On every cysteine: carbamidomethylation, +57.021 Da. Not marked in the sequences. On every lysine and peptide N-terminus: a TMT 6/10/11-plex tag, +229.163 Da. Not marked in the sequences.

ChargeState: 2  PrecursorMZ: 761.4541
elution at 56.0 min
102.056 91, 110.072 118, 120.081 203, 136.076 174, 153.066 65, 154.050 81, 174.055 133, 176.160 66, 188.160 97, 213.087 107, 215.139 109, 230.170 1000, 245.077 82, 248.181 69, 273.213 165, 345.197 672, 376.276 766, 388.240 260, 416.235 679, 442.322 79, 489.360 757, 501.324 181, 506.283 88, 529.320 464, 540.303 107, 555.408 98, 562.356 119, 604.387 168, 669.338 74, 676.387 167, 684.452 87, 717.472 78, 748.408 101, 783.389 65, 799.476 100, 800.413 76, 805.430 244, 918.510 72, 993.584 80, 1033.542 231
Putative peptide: DAIFEIDIK [99%]
Mods: only the fixed ones | Elemental formula: C65[13C]8H118N12[15N]2O20 | Theoretical neutral mass: 1520.8856 Da | Cleavages seen: 8 of 8 | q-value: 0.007 | Source protein: Titin (Ttn, A2ASS6) | Position in protein: 9560-9568 | Precursor neutral mass: 1520.894 Da | Peptide ends: one end was not made by the enzyme
Labelled peaks: 102.056: imm. E | 120.081: imm. F | 230.170: cleaved tag | 345.197: b1 | 376.276: y1 | 388.240: a2 | 416.235: b2 | 489.360: y2 | 501.324: a3 | 529.320: b3 | 604.387: y3 | 676.387: b4 | 717.472: y4 | 805.430: b5 | 918.510: b6 | 993.584: y6 | 1033.542: b7

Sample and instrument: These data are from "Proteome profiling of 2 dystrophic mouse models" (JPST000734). This one is from Mus musculus. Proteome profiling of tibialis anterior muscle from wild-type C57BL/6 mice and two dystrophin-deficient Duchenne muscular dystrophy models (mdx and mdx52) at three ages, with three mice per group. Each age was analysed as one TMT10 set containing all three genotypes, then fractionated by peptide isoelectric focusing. Experimental condition: strain: C57BL/6 background; material: tibialis anterior muscle; health: mixed: healthy and Duchenne muscular dystrophy models; multiplexed genotypes: wild type, mdx, mdx52 (3 mice each); fraction: IEF fraction 18. Proteins were digested with trypsin. Mass spectrometer Q Exactive, fragmentation HCD.